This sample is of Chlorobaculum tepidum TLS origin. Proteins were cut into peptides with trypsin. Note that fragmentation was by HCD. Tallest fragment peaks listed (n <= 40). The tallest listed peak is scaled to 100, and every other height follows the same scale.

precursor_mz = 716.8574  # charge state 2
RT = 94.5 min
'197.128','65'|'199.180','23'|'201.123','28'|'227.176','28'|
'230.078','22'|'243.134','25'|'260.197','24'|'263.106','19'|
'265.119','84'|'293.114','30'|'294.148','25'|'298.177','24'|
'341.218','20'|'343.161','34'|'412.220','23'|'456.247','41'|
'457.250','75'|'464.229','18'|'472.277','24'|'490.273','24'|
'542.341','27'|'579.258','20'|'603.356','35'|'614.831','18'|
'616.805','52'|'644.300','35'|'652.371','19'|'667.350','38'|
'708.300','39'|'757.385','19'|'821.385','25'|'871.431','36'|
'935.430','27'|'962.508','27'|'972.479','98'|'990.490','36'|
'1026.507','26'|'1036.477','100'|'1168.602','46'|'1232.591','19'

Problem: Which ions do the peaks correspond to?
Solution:
464.229  y4
579.258  y5
708.300  y6
821.385  y7
935.430  y8
1036.477  y9
1232.591  y11
616.805  y11^2
201.123  b2
298.177  b3
644.300  y6-CH4SO
757.385  y7-CH4SO
871.431  y8-CH4SO
972.479  y9-CH4SO
1168.602  y11-CH4SO
412.220  int. PVTN

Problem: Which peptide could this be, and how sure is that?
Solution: SIPVTNIEDAAM[Oxidation]R - 0.99

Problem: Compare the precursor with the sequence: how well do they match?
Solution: That is an error of -1.8 ppm, since the calculated m/z is 716.8587.

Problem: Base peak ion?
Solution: The ion at m/z 1036.477 is y9, corresponding to the last 9 residues (TNIEDAAMR), charge 1+.